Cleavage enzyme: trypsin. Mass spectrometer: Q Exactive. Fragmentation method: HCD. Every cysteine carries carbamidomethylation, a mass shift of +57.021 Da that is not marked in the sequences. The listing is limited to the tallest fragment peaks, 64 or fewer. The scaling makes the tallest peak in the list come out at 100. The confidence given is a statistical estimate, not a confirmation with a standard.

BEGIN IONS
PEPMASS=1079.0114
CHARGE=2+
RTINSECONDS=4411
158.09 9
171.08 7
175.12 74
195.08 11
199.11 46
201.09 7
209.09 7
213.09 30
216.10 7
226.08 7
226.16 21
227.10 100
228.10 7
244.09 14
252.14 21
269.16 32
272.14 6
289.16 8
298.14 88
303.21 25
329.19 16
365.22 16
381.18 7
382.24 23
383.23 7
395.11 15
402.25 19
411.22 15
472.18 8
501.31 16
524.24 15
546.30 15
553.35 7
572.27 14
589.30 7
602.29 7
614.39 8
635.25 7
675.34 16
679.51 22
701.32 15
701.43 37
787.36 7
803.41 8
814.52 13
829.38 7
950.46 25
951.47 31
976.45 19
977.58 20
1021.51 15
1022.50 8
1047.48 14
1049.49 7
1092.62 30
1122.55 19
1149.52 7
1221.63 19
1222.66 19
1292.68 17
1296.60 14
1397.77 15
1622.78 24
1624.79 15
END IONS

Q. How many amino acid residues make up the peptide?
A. 18 residues.

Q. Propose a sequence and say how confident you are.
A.
1. ESNRMSCAEDYLSLVLNR (99%)

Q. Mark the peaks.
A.
m/z 158.09: y1-NH3
m/z 175.12: y1
m/z 272.14: y2-NH3
m/z 289.16: y2
m/z 402.25: y3
m/z 501.31: y4
m/z 614.39: y5
m/z 701.43: y6
m/z 814.52: y7
m/z 977.58: y8
m/z 1092.62: y9
m/z 1292.68: y11